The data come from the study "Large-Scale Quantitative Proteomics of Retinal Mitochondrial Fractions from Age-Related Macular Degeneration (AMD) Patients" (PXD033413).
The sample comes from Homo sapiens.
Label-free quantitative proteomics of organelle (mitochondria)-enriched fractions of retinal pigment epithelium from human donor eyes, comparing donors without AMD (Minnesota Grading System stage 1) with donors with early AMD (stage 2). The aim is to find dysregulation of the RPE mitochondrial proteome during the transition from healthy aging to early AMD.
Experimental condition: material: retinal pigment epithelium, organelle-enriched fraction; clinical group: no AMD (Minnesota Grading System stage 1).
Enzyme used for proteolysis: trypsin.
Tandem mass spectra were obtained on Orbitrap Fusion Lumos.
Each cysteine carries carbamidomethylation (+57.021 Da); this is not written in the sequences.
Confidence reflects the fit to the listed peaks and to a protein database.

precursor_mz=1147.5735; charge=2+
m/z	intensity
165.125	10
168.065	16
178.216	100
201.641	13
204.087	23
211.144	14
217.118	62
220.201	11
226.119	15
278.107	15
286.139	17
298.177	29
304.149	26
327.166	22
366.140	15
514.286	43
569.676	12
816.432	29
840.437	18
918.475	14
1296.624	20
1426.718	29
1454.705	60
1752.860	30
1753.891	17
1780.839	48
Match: SAPLYQRPGYYSAPQTPLSPT, probability 90%
Elemental formula: C105H156N26O32
Theoretical neutral mass: 2293.1379 Da
Precursor error: -2.4 ppm
Cleavages seen: 6 of 20
Neutral mass: 2293.132 Da
Stretches of unproven order: S1-R7, P8-Y11, S12-A13, P14-T16, P17-L18, P20-T21
Matched peaks:
217.118,y2
304.149,y3
514.286,y5
840.437,y8
816.432,b7
1296.624,b11
1454.705,b13
1780.839,b16
286.139,y3-H2O
1752.860,a16
211.144,internal PL
226.119,internal PQ
298.177,internal PLS
327.166,internal PQT